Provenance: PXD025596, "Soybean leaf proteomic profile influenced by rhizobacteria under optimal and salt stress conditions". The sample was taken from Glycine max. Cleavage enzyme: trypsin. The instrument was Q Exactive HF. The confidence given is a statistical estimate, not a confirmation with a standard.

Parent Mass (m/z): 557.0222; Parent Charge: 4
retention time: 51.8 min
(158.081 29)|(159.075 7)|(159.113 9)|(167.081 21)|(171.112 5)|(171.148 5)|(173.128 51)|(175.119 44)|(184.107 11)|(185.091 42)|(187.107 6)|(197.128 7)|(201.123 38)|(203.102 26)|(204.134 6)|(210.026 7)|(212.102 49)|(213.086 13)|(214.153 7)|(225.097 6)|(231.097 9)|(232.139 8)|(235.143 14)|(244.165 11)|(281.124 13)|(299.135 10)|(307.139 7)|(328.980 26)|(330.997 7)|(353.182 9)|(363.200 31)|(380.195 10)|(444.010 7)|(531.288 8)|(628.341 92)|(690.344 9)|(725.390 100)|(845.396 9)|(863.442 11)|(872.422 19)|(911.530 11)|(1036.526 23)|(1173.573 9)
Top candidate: ETPNSVSISHHSSHPPLNER
Confidence: 0.90
PTMs: none
Formula: C93H145N31O33
Mass error: -1.1 ppm
Matched intensity: 62%
Bond coverage: 6 of 19
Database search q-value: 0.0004
Taxon: Glycine max
Observed mass: 2224.060 Da
Residues whose order the peaks leave open: E1-T2, P3-H10, H11-H14, L17-E19
Assignments: 159.113 = internal-SV-CO | 173.128 = internal-SI-CO | 175.119 = y1 | 184.107 = internal-PN-CO | 187.107 = internal-SV | 201.123 = internal-SI | 203.102 = a2 | 212.102 = internal-PN | 213.086 = b2-H2O | 225.097 = internal-SH | 231.097 = b2 | 281.124 = internal-PNS-H2O | 299.135 = internal-PNS | 363.200 = y6++ | 531.288 = y4 | 628.341 = y5 | 725.390 = y6 | 1173.573 = y10